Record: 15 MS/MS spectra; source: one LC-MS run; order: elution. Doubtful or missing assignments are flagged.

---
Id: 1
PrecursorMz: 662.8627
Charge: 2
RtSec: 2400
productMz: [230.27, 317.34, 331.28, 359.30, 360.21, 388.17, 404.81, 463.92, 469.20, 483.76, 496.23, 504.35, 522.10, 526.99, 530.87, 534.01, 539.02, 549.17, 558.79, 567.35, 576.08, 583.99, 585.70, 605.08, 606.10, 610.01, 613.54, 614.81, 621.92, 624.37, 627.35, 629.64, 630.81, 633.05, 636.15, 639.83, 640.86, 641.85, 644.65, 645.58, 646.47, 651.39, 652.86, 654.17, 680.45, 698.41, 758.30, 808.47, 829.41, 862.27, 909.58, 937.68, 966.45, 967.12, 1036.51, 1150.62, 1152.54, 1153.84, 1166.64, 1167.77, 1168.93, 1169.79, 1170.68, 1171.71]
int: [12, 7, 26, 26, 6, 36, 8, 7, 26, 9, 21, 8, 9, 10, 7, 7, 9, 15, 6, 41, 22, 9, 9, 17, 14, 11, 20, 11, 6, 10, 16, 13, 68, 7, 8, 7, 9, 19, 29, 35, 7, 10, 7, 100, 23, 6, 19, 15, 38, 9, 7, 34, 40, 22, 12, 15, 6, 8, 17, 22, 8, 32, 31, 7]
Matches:
* [TMT6plex]-Q[Deamidated]HALQEVNR (secure)
Elemental formula: C53[13C]4H94N17[15N]O18
Calculated mass: 1323.7098 Da
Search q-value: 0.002
Source protein: Cytosolic iron-sulfur protein assembly protein CIAO1 homolog (PAPYR_1294, A0ABQ8USK4)
Ion assignments:
331.28: a1
359.30: b1
360.21: b1+i
388.17: y3
404.81: b5(2+)
483.76: y8(2+)
496.23: b2
549.17: b3-18
567.35: b3
627.35: y5-18
645.58: y5
646.47: y5+i
654.17: prec-18(2+)
680.45: b4
758.30: y6
808.47: b5
829.41: y7
909.58: a6
937.68: b6
966.45: y8
1036.51: b7
1150.62: b8

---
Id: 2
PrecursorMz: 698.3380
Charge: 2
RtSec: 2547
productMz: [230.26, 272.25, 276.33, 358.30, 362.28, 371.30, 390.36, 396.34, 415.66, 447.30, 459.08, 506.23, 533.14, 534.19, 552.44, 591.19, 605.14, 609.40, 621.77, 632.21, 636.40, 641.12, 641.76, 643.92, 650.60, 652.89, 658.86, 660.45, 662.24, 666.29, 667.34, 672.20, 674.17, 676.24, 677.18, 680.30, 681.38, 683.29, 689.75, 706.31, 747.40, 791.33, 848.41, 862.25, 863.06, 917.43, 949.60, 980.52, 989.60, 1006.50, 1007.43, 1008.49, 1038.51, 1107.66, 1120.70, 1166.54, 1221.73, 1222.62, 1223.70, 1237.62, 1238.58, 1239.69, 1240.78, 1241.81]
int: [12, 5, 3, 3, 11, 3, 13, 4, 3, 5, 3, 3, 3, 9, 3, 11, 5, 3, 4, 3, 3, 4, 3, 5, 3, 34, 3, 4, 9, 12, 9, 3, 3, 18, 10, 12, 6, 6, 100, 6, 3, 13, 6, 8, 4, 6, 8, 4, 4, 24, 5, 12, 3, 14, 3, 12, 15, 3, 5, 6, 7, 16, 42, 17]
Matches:
* [TMT6plex]-C[Carbamidomethyl]GSGVTGC[Carbamidomethyl]VNR (secure)
Elemental formula: C51[13C]4H95N18[15N]O19S2
Calculated mass: 1394.6598 Da
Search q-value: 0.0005
Source protein: Cysteine desulfurase (PAPYR_6160, A0ABQ8UIG4)
Termini: one end was not made by the enzyme
Ion assignments:
272.25: y2-17
362.28: a1
371.30: y3-17
390.36: b1
447.30: b2
506.23: a3
534.19: b3
591.19: b4
689.75: prec-18(2+)
706.31: y6
791.33: b6
848.41: b7
862.25: y8
863.06: y8+i
949.60: y9
980.52: a8
989.60: y10-17
1006.50: y10
1007.43: y10+i
1008.49: b8
1107.66: b9
1221.73: b10
1222.62: b10+i

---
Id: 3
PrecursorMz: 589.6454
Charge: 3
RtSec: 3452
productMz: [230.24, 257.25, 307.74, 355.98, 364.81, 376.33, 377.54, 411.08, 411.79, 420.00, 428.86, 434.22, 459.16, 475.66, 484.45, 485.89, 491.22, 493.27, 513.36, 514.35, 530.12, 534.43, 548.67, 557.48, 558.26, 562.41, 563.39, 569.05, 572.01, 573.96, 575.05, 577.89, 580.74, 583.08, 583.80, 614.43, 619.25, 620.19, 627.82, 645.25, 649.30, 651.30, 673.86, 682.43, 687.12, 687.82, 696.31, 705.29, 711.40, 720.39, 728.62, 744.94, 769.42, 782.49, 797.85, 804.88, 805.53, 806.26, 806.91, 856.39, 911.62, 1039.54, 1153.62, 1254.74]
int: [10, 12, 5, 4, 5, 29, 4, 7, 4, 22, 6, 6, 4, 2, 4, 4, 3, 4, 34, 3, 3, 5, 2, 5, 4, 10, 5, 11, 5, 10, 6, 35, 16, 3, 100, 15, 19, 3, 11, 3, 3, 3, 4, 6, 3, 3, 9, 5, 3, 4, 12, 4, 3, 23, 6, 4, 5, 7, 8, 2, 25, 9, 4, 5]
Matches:
* [TMT6plex]-GFGAGYEQNTHK[TMT6plex] (secure)
Elemental formula: C73[13C]8H121N19[15N]2O23
Calculated mass: 1765.9153 Da
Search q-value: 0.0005
Source protein: YgeY family selenium metabolism-linked hydrolase (PAPYR_7431, A0ABQ8UGZ3)
Termini: one end was not made by the enzyme
Ion assignments:
257.25: y2(2+)
307.74: y3(2+)
364.81: y4(2+)
376.33: y1
428.86: y5(2+)
434.22: b2
493.27: y6(2+)
513.36: y2
514.35: y2+i
562.41: b4
563.39: b4+i
583.80: prec-18(3+)
614.43: y3
619.25: b5 or b10-18(2+)
627.82: b10(2+)
696.31: b11(2+)
711.40: y4-17
728.62: y4
782.49: b6
911.62: b7
1039.54: b8
1153.62: b9
1254.74: b10

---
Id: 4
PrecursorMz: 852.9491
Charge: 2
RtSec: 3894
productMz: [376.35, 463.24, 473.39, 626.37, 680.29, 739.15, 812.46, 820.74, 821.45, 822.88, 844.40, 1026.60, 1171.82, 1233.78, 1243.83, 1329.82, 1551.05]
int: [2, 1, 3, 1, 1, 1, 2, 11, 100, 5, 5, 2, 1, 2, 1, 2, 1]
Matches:
* [TMT6plex]-M[Oxidation]ASQ[Deamidated]SSQLYSK[TMT6plex] (uncertain)
* [TMT6plex]-M[Oxidation]ASQSSQ[Deamidated]LYSK[TMT6plex] (outside chance)
The fragments leave the site open.
Ion assignments under the best match:
376.35: y1
463.24: y2
626.37: y3
820.74: b6-18
821.45: b6-17

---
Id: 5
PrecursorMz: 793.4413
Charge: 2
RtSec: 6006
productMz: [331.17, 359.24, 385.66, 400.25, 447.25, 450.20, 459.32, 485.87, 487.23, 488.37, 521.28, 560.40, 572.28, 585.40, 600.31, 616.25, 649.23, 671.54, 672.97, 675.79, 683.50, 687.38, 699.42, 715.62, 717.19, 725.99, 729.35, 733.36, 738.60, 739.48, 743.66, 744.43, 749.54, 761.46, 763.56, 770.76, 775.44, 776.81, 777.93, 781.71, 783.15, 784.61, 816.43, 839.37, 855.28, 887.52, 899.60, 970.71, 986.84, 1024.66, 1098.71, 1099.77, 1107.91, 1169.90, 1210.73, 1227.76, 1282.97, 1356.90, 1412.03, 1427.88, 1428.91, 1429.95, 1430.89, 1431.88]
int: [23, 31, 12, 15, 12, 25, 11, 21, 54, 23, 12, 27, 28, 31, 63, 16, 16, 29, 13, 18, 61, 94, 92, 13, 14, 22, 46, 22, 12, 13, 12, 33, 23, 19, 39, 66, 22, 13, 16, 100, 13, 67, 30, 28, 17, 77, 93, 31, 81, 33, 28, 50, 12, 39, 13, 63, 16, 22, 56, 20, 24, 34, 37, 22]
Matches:
* [TMT6plex]-EQLVAEAQALQ[Deamidated]R (secure)
Elemental formula: C65[13C]4H117N18[15N]O23
Calculated mass: 1584.8674 Da
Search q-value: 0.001
Ion assignments:
331.17: a1
359.24: b1
459.32: a2
487.23: b2
572.28: a3
600.31: b3
616.25: y5
671.54: a4
687.38: y6
699.42: b4
770.76: b5
784.61: prec-18(2+)
816.43: y7
887.52: y8
899.60: b6
970.71: b7
986.84: y9
1098.71: b8
1099.77: y10
1169.90: b9
1210.73: y11-17
1227.76: y11
1282.97: b10
1412.03: b11

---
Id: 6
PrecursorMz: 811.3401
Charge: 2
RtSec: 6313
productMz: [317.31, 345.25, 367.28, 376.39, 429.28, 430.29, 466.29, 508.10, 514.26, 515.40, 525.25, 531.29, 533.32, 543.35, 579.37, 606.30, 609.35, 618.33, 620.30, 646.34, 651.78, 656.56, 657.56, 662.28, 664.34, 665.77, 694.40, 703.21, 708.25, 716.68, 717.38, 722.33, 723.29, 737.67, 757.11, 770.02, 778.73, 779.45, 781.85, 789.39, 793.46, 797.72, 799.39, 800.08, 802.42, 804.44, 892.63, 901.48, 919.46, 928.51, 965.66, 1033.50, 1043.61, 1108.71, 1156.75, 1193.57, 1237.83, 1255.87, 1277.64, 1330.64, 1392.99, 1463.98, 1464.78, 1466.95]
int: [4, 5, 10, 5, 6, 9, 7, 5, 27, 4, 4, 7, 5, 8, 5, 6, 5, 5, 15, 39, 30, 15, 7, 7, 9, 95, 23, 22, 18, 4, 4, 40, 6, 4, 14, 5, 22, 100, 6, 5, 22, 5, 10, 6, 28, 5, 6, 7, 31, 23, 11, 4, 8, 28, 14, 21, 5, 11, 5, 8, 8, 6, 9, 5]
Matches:
* [TMT6plex]-DWSWDGGC[Carbamidomethyl]HIC[Carbamidomethyl] (secure)
Elemental formula: C67[13C]4H97N18[15N]O21S2
Calculated mass: 1620.6652 Da
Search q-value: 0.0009
Source protein: Ribosome production factor 1 (PAPYR_6219, A0ABQ8UI52)
Termini: one end was not made by the enzyme
Ion assignments:
317.31: a1
345.25: b1
429.28: y3
514.26: b2-17
515.40: b2-17+i
531.29: b2
618.33: b3
646.34: y5
665.77: b9(2+)
703.21: y6
722.33: b10(2+)
802.42: prec-18(2+)
804.44: b4
901.48: b5-18
919.46: b5
1033.50: b7
1193.57: b8
1277.64: y10
1330.64: b9

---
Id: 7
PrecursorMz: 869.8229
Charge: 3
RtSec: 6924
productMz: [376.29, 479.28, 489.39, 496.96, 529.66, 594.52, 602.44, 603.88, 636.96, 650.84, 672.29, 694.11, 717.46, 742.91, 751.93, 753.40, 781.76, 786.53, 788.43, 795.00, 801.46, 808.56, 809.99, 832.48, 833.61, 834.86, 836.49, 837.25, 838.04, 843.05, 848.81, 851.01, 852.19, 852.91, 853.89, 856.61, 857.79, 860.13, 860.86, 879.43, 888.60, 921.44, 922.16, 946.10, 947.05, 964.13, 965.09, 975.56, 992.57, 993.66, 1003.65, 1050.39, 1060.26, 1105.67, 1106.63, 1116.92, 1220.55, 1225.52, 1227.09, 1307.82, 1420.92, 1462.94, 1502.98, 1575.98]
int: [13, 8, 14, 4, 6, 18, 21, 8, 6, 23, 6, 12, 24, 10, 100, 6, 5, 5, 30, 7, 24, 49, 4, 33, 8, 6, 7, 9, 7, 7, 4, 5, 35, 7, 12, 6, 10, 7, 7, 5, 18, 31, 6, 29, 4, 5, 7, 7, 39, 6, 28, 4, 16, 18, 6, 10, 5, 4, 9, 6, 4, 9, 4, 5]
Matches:
* [TMT6plex]-QK[TMT6plex]IETELSDIC[Carbamidomethyl]N[Deamidated]DILK[TMT6plex] (secure)
Elemental formula: C105[13C]12H198N23[15N]3O37S
Calculated mass: 2606.4446 Da
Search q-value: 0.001
Source protein: 14-3-3 protein epsilon (PAPYR_2795, A0ABQ8UP39)
Ion assignments:
376.29: y1
479.28: b4(2+)
489.39: y2
496.96: y6(2+)
594.52: b6(2+)
602.44: y3
650.84: b7(2+)
717.46: y4
742.91: b9-18(2+)
751.93: b9(2+)
808.56: b10(2+)
832.48: y5
833.61: y5+i
888.60: b11(2+)
946.10: b12(2+)
975.56: y6-17
992.57: y6
993.66: y6+i
1003.65: b13(2+)
1060.26: b14(2+)
1105.67: y7
1106.63: y7+i
1116.92: b15(2+) or y15-18(2+)
1220.55: y8
1307.82: y9
1502.98: b9

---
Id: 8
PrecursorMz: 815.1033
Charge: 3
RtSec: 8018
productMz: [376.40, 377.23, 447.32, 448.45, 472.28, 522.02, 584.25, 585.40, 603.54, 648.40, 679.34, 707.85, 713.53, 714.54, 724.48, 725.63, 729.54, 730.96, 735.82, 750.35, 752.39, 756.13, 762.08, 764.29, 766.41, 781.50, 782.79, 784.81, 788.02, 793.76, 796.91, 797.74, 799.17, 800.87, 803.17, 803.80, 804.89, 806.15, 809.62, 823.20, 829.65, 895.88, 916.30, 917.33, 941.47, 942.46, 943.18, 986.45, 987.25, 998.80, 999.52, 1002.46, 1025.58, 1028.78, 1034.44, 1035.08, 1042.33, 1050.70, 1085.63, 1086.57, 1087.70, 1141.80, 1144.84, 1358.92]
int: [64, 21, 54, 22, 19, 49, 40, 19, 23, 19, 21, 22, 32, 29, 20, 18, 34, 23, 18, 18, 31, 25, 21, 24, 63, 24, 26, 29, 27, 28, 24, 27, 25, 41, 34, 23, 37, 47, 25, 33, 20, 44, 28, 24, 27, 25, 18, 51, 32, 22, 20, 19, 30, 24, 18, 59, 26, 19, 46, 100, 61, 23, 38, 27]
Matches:
* [TMT6plex]-LEGSLEGAVWETLDEHAK[TMT6plex] with an M+1 precursor (secure)
Elemental formula: C103[13C]8H174N24[15N]2O35
Calculated mass: 2441.2844 Da
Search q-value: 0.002
Source protein: E3 ubiquitin-protein ligase HECTD1 (PAPYR_4196, A0ABQ8UR21)
Ion assignments:
376.40: y1
377.23: y1+i
447.32: y2
448.45: y2+i
472.28: b2
522.02: y7(2+)
584.25: y3
585.40: y3+i
679.34: y9(2+)
713.53: y4
729.54: b5
764.29: y11(2+)
799.17: b13-18(2+)
941.47: y6
986.45: b8 or y16(2+)
998.80: b16(2+)
1034.44: b17(2+)
1050.70: y17(2+)
1085.63: b9

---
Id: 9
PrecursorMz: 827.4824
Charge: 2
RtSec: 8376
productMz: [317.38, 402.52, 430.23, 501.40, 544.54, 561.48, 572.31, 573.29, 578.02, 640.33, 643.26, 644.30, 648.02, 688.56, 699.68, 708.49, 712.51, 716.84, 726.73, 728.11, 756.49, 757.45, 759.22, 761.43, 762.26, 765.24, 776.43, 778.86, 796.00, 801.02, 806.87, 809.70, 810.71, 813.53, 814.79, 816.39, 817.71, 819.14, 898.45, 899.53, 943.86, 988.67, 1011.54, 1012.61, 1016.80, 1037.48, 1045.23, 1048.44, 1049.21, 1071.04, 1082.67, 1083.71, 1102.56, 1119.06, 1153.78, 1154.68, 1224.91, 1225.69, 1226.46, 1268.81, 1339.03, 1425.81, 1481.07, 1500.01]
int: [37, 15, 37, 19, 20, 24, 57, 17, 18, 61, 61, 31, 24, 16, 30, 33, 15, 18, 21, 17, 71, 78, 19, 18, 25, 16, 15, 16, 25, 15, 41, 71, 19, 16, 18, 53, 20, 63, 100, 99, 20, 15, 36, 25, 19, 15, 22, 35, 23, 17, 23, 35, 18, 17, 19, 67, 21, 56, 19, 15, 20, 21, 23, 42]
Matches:
* [TMT6plex]-SIAAALPLMGLPDR (secure)
Elemental formula: C71[13C]4H129N18[15N]O20S
Calculated mass: 1652.9487 Da
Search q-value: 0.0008
Source protein: UBR-type domain-containing protein (PAPYR_8638, A0ABQ8UDN7)
Termini: one end was not made by the enzyme
Ion assignments:
430.23: b2
501.40: b3
572.31: b4
573.29: b4+i
643.26: b5
644.30: b5+i
756.49: b6
898.45: y8
1011.54: y9
1012.61: y9+i
1082.67: y10
1154.68: b10

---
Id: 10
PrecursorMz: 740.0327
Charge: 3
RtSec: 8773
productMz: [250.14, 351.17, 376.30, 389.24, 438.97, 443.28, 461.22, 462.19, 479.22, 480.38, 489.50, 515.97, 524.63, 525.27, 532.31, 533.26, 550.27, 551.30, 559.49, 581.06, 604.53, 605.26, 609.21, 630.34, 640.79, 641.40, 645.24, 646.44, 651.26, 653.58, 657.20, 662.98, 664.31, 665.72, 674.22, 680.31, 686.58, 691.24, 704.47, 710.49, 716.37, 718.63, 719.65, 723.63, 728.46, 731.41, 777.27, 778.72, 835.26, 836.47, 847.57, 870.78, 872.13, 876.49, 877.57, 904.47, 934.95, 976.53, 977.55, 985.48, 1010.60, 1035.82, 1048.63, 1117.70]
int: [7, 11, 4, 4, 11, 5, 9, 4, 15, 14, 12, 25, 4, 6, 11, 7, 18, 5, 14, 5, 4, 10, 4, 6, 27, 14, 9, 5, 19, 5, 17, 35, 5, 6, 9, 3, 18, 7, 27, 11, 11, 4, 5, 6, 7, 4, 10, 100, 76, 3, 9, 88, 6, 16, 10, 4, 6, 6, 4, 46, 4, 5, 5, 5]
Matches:
* [TMT6plex]-TQGNFVTAC[Carbamidomethyl]YLALAQTC[Carbamidomethyl]A (secure)
Elemental formula: C93[13C]4H153N24[15N]O30S2
Calculated mass: 2217.0761 Da
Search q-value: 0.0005
Source protein: Small ribosomal subunit protein uS5 (PAPYR_3438, A0ABQ9YN29)
Termini: one end was not made by the enzyme
Ion assignments:
250.14: y2
351.17: y3
438.97: b6(2+)
461.22: y4-18
479.22: y4
489.50: b7(2+)
532.31: y5-18
550.27: y5
551.30: y5+i
605.26: b9(2+)
630.34: b4
645.24: y6-18
646.44: y6-18+i
662.98: y12-18(2+)
686.58: b10(2+)
716.37: y7-18
778.72: b12(2+)
835.26: b13(2+)
847.57: y8
870.78: b14(2+)
876.49: b6
877.57: b6+i
985.48: b16(2+)
1010.60: y9
1048.63: b8

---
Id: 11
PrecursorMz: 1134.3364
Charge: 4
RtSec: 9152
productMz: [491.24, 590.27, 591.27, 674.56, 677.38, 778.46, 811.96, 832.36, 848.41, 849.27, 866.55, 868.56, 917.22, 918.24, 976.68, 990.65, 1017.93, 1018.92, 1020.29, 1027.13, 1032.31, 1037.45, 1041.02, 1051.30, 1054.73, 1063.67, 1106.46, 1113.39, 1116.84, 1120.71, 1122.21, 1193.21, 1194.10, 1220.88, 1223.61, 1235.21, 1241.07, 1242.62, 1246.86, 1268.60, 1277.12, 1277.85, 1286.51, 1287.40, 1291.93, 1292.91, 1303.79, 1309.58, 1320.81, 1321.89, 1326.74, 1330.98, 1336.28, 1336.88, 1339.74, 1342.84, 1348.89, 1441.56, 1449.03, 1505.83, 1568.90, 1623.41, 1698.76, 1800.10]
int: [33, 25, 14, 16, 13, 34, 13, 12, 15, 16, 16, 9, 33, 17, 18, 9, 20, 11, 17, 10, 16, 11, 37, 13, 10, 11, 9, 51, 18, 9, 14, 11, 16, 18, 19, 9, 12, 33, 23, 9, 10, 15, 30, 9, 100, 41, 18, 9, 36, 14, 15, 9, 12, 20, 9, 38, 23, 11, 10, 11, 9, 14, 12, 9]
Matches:
* [TMT6plex]-SYDTGIPLN[Deamidated]TGDVLLDSEHILVGGGQEASQVTTSATSVDK[TMT6plex] (uncertain)
* [TMT6plex]-SYDTGIPLNTGDVLLDSEHILVGGGQEASQVTTSATSVDK[TMT6plex] with an M+1 precursor (outside chance)
* [TMT6plex]-SYDTGIPLNTGDVLLDSEHILVGGGQEASQ[Deamidated]VTTSATSVDK[TMT6plex] (outside chance)
Ion assignments under the best match:
491.24: y2
590.27: y3
677.38: y4
778.46: y5
848.41: b6-18 or y23(3+)
866.55: b6
976.68: y18(2+)
1037.45: y8
1242.62: b21(2+)
1291.93: b22(2+)
1320.81: b23(2+)
1505.83: y13-18
1698.76: b31(2+)
1800.10: b33(2+)

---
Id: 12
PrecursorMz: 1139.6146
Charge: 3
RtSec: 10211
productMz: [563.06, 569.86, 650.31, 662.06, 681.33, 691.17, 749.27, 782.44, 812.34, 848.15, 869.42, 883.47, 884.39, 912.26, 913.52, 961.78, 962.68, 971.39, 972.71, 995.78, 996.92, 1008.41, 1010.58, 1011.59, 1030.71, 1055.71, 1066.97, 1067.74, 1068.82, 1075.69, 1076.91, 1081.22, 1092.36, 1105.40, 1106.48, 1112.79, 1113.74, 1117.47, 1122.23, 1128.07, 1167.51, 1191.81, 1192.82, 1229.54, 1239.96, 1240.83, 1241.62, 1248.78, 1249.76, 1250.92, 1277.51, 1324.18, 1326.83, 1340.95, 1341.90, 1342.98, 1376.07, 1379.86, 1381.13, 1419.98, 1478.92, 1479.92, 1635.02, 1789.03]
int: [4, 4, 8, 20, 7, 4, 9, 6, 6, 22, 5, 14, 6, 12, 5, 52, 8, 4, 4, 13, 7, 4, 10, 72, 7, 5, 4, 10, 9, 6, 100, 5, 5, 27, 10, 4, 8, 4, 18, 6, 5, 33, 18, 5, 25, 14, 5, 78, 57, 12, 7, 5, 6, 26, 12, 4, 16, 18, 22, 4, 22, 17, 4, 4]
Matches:
* [TMT6plex]-QLPLTTLAATTPEGAAGVVM[Oxidation]GPVFVVSGSEDR with an M+1 precursor (probable)
Elemental formula: C147[13C]4H248N37[15N]O49S
Calculated mass: 3414.7908 Da
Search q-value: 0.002
Source protein: U3 small nucleolar RNA-associated protein 13 (PAPYR_5919, A0ABQ8UGI1)
Ion assignments:
650.31: y6
749.27: y7
782.44: b5
848.15: b15(2+)
883.47: b16(2+) or b6
912.26: b17(2+)
961.78: b18(2+)
995.78: y9
1067.74: b8
1075.69: b20-18(2+)
1191.81: y11
1192.82: y11+i
1239.96: b10
1240.83: b10+i
1248.78: y12
1249.76: y12+i
1340.95: b11
1341.90: b11+i
1419.98: b12-18

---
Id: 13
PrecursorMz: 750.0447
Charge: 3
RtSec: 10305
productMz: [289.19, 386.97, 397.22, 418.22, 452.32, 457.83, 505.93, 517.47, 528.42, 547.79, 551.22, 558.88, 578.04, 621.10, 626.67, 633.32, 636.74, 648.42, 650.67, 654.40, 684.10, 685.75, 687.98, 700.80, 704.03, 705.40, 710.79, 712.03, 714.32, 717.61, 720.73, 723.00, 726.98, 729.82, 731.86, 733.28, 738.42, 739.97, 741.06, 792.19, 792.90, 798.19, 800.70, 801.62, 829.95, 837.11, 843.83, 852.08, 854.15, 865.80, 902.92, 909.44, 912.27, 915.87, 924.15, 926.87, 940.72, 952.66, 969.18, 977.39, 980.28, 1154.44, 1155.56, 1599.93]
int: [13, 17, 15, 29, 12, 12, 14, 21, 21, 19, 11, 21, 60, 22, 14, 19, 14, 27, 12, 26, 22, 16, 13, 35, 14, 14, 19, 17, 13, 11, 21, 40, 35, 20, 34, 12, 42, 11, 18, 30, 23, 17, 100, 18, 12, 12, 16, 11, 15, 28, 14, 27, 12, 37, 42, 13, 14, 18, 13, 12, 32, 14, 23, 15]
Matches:
* [TMT6plex]-ITYWDFVSQMVMVENR with an M+1 precursor (probable)
Elemental formula: C99[13C]4H156N23[15N]O28S2
Calculated mass: 2246.1067 Da
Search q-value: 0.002
Source protein: Run domain Beclin-1 interacting and cysteine-rich containing protein (PAPYR_7236, A0ABQ8UDF6)
Ion assignments:
289.19: y2
418.22: y3
517.47: y4
578.04: b7(2+)
648.42: y5
685.75: b9(2+)
800.70: b11(2+)
915.87: b13(2+)
980.28: b14(2+)
1599.93: b11

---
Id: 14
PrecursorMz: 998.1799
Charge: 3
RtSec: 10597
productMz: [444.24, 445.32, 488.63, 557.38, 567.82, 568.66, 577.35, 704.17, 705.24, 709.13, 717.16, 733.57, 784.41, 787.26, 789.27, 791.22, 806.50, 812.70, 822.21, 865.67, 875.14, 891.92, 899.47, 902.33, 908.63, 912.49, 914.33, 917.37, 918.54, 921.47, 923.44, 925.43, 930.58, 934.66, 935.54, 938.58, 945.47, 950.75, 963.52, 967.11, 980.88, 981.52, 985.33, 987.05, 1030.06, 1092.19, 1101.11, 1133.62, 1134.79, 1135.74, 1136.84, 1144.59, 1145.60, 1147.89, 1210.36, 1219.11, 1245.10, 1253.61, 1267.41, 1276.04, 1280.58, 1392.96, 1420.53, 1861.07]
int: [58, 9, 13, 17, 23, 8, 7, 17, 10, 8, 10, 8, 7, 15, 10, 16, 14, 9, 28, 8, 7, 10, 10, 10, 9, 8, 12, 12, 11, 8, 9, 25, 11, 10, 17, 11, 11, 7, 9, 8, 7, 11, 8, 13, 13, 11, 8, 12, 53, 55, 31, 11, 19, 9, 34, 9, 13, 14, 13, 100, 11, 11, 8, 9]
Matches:
* NLLFGNFQPLPTSAAASEPVFSFLPGDR (probable)
Elemental formula: C139H206N34O40
Calculated mass: 2991.5131 Da
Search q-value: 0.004
Source protein: Uncharacterized protein (PAPYR_5575, A0ABQ8UHA3)
Ion assignments:
444.24: y4
445.32: y4+i
557.38: y5
567.82: y10(2+)
791.22: y7
806.50: b7
822.21: b16(2+)
865.67: b17(2+)
925.43: y18(2+)
934.66: b8
938.58: y8
981.52: y19(2+)
1030.06: y20(2+)
1134.79: y10
1144.59: b10
1219.11: b23(2+)
1253.61: y24(2+)

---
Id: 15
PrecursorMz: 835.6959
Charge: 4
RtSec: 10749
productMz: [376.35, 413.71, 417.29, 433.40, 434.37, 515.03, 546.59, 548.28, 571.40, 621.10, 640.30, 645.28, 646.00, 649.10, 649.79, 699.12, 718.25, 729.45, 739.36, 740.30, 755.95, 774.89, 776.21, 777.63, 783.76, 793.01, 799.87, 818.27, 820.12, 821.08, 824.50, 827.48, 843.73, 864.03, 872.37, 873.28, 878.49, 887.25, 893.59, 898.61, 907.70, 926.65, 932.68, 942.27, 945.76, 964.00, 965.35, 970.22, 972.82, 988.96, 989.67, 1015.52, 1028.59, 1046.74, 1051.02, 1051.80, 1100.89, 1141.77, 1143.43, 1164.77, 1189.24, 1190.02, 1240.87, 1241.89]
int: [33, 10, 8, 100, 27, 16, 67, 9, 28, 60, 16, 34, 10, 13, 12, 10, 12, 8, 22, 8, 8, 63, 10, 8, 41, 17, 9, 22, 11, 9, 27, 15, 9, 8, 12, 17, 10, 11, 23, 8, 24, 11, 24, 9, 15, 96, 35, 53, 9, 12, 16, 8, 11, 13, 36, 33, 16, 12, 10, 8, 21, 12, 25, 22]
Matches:
* [TMT6plex]-AEPIVSSDIVGC[Carbamidomethyl]QASSIFDGLSTMVIGK[TMT6plex] (probable)
Elemental formula: C140[13C]8H245N33[15N]2O47S2
Calculated mass: 3338.7508 Da
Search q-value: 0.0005
Source protein: Glyceraldehyde-3-phosphate dehydrogenase (GAPDH3, A0SNX1)
Termini: one end was not made by the enzyme
Ion assignments:
376.35: y1
433.40: y2
434.37: y2+i
546.59: y3
621.10: b10(2+)
640.30: b4
645.28: y4
699.12: y11(2+)
729.45: b12(2+)
739.36: b5
740.30: b5+i
820.12: b14-18(2+)
942.27: y16(2+)
972.82: b17(2+)
1028.59: b8
1051.02: y18(2+)
1141.77: b9
1240.87: b10
1241.89: b10+i

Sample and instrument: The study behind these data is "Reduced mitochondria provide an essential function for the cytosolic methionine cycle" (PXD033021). Organism: Paratrimastix pyriformis. Sample details: material: cells; tmt channels: differential centrifugation subcellular fractions (LOPIT). Digest: trypsin. Precursors were fragmented using CID; instrument: Orbitrap Fusion. Expect fragment mass errors of up to 0.5 m/z.